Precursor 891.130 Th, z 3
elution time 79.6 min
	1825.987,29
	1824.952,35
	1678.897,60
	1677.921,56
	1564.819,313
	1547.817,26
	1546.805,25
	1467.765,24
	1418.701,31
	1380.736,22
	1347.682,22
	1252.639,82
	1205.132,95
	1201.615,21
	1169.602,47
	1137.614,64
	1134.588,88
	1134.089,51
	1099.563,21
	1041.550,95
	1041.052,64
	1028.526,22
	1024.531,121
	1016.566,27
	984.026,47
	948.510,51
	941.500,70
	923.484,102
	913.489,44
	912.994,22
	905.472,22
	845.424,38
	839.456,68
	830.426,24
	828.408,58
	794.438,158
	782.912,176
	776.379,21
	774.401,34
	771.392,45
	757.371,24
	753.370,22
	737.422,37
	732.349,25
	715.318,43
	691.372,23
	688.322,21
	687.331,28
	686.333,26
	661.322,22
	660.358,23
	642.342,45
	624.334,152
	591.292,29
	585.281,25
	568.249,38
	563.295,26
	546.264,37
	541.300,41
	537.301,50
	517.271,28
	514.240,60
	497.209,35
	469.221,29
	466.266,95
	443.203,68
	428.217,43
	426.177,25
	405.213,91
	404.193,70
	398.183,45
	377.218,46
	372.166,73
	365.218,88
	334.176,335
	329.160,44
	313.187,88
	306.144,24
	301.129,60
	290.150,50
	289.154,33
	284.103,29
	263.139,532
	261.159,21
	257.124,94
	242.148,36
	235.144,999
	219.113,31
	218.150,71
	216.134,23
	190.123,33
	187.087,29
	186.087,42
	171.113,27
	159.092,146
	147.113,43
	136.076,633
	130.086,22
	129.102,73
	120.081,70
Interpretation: YVAAWNAAFLPSKDLTEGISATFAK
Probability: 99%
PTMs: none; Monoisotopic mass: 2670.3694 Da; Explained intensity: 84%; Backbone bonds with an ion: 23 of 24; Neutral mass: 2670.368 Da; Residues whose order the peaks leave open: Y1-V2
Identified fragments: y1 at 147.113 | y2 at 218.150 | y3 at 365.218 | y4 at 466.266 | y5 at 537.301 | y6 at 624.334 | y7 at 737.422 | y8 at 794.438 | y9 at 923.484 | y10 at 1024.531 | y11 at 1137.614 | y12 at 1252.639 | y13 at 1380.736 | y14 at 1467.765 | y15 at 1564.819 | y15++ at 782.912 | y16++ at 839.456 | y17++ at 912.994 | y18++ at 948.510 | y19++ at 984.026 | y20++ at 1041.052 | y21++ at 1134.089 | y22++ at 1169.602 | y23++ at 1205.132 | b2 at 263.139 | b3 at 334.176 | b4 at 405.213 | b5 at 591.292 | b7 at 776.379 | y1-H2O at 129.102 | y1-NH3 at 130.086 | y9-H2O at 905.472 | y15-H2O at 1546.805 | y15-NH3++ at 774.401 | b6-H2O at 687.331 | a2 at 235.144 | a4 at 377.218 | a5 at 563.295 | VA internal at 171.113 | NA internal at 186.087 | SK internal at 216.134 | AF internal at 219.113 | VAA internal at 242.148 | NAA internal at 257.124 | FL internal at 261.159 | AAF internal at 290.150 | WN internal at 301.129 | PSK internal at 313.187 | AAW internal at 329.160 | AWN internal at 372.166 | NAAF internal at 404.193 | PSKD internal at 428.217 | AAWN internal at 443.203 | PSKDL internal at 541.300 | PSKDLT internal at 642.342 | imm F at 120.081 | imm Y at 136.076 | imm W at 159.092 | b6-H2O isotope at 688.322 | y17++ isotope at 913.489 | y20++ isotope at 1041.550 | y21++ isotope at 1134.588 | y15-H2O isotope at 1547.817

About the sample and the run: Taxonomy: Mycobacterium tuberculosis TBR27. Sample conditions: material: inner membrane domain fraction; medium: Middlebrook 7H9 with OADC. Peptides were generated by digestion with trypsin. Measured on Q Exactive.